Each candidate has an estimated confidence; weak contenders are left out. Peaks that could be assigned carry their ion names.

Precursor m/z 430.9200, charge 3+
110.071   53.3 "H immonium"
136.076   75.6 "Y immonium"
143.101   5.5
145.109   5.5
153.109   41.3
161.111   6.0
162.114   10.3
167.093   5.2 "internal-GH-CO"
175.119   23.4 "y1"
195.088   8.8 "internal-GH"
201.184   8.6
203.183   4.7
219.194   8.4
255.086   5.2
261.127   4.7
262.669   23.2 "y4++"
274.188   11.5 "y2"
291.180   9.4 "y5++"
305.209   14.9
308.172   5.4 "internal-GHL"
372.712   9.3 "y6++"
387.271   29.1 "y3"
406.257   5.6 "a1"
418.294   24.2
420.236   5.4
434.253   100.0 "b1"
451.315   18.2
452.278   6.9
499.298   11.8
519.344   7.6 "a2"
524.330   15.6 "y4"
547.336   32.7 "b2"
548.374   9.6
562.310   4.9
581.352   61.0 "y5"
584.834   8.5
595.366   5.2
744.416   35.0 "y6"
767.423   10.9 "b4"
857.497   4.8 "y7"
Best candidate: (+304.21)-EIYGHLVR
Confidence in the match: secure
Chemical formula: C52[13C]7H95N16[15N]O15 | Mass error: -1.3 ppm | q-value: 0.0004 | Protein match: Nudix hydrolase domain-containing protein (PHATRDRAFT_35623, B7FYT0) | Residues: 69-76 | Taxon: Phaeodactylum tricornutum | Neutral mass: 1289.738 Da

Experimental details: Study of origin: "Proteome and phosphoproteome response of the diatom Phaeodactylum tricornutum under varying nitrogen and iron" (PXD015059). The sample was sourced from Phaeodactylum tricornutum. Conditions of this sample: material: cells. Digestion: trypsin. Spectra from LTQ Orbitrap Velos.